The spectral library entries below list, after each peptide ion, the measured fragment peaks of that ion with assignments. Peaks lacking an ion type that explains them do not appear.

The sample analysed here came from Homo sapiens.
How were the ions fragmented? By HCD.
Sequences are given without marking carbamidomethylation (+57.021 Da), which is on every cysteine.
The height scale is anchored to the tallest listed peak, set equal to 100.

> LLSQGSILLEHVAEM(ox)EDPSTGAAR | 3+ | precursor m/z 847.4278
101.072 = 2 imm Q
110.072 = 3 imm H
175.120 = 7 y1
199.181 = 100 a2
201.124 = 4 LS internal
216.099 = 16 SQ internal
227.176 = 56 b2
246.157 = 2 y2
273.121 = 6 SQG internal
296.198 = 3 b3-H2O
314.209 = 11 b3
371.231 = 3 GSIL internal
374.216 = 4 y4
386.205 = 3 LSQG internal
424.257 = 4 b4-H2O
442.267 = 2 b4
475.264 = 4 y5
482.264 = 3 b5-NH3
499.289 = 2 b5
562.295 = 4 y6
568.312 = 5 b6-H2O
586.322 = 3 b6
659.350 = 86 y7
681.397 = 4 b13++
774.378 = 9 y8
903.421 = 6 y9
986.456 = 2 y10-CH4SO
1115.500 = 2 y11-CH4SO
1157.559 = 3 y22++
1179.502 = 5 y11
1186.540 = 5 y12-CH4SO
1250.538 = 12 y12
1285.603 = 2 y13-CH4SO
1349.601 = 4 y13
Reliability: near certain

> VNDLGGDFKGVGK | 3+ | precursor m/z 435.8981
120.081 = 19 imm F
129.102 = 66 y1-H2O
130.087 = 16 y1-NH3
147.113 = 17 y1
186.124 = 16 a2
197.092 = 14 b2-NH3
204.135 = 44 y2
214.119 = 22 b2
230.078 = 68 GGD internal
312.119 = 8 b3-NH3
318.198 = 18 y6++
329.146 = 17 b3
342.215 = 6 y4-H2O
343.162 = 25 NDL internal
360.225 = 58 y4
375.712 = 6 y7++
377.145 = 8 GGDF internal
404.222 = 10 y8++
432.733 = 42 y9++
488.320 = 31 y5
489.275 = 11 y10++
635.388 = 29 y6
750.417 = 9 y7
807.438 = 21 y8
846.448 = 9 y9-H2O
864.459 = 100 y9
977.543 = 11 y10
Reliability: near certain